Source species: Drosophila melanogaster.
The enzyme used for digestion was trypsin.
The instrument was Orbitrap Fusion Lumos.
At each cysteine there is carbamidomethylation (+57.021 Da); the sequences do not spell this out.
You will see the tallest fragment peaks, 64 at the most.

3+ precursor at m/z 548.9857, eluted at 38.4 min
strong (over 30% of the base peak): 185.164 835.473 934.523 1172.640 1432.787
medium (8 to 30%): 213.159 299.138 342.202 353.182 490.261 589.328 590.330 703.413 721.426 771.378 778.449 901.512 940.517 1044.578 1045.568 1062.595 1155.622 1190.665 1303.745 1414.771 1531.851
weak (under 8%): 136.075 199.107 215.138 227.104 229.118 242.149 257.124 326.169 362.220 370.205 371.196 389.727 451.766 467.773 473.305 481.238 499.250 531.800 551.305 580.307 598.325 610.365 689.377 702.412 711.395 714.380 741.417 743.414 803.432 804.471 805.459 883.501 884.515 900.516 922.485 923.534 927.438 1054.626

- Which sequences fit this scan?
  IVQ(+0.98)IQQVGPAHLNVK
Certainty: 99%

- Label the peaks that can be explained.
  185.16  a2
213.16  b2
229.12  int. VQ(+0.98)
242.15  int. IQ
257.12  int. QQ
342.20  b3
370.21  int. IQQ
389.73  y7++
467.77  y9++
473.31  y4
499.25  int. Q(+0.98)IQQ
531.80  y10++
610.37  y5
711.40  b6
741.42  b14-NH3++
778.45  y7
835.47  y8
934.52  y9
1045.57  y10-NH3
1062.60  y10
1155.62  b11-NH3
1172.64  b11
1190.67  y11
1303.75  y12
1432.79  y13
1531.85  y14

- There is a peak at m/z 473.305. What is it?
  You are looking at y4 at m/z 473.305, which corresponds to the last 4 residues (LNVK), charge 1+.

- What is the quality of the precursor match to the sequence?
  Theoretical m/z = 548.9859, thus error = -0.4 ppm.

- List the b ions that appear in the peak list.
  b2, b3, b6 and b11.

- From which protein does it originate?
  Heat shock protein 23 (Hsp23, P02516), residues 157 to 171.